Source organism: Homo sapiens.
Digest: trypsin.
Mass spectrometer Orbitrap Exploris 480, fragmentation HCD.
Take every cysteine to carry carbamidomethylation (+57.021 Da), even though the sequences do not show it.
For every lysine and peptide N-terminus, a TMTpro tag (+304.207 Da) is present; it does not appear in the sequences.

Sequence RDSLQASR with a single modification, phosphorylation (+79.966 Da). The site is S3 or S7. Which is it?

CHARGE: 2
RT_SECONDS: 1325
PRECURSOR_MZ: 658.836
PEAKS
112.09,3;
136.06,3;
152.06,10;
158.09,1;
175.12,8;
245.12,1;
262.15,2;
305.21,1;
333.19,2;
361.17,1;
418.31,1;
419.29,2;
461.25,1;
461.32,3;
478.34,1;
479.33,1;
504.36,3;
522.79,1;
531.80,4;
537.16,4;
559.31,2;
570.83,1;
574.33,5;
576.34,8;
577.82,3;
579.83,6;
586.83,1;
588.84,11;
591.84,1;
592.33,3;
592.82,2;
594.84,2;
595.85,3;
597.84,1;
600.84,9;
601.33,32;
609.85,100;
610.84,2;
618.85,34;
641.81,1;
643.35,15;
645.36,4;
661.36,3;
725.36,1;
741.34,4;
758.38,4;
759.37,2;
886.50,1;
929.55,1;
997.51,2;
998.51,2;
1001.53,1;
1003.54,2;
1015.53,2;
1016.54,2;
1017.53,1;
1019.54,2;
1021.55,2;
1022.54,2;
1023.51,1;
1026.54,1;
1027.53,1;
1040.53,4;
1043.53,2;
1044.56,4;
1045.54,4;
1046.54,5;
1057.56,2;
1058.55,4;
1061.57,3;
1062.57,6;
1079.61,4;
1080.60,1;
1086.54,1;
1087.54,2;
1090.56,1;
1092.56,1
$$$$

Take y2+ at 262.15, y3+ at 333.19 and y5+ at 574.33: this evidence fits S3 and not S7. The site of modification is S3; the peptide is RDS[Phospho]LQASR.

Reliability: confident, 99%
Labelled peaks: R-NH3 immonium at 112.09; y1-NH3+ at 158.09; y1+ at 175.12; y2-NH3+ at 245.12; y2+ at 262.15; cleaved tag at 305.21; y3+ at 333.19; y4+ at 461.25; b1+ at 461.32; b7-H3PO4++ at 522.79; b2-NH3+ at 559.31; y5+ at 574.33; b2+ at 576.34; precursor-H3PO4++ at 609.85; y6-H3PO4+ at 643.35; b3-H3PO4+ at 645.36; y7-H3PO4+ at 758.38; b5-H3PO4+ at 886.50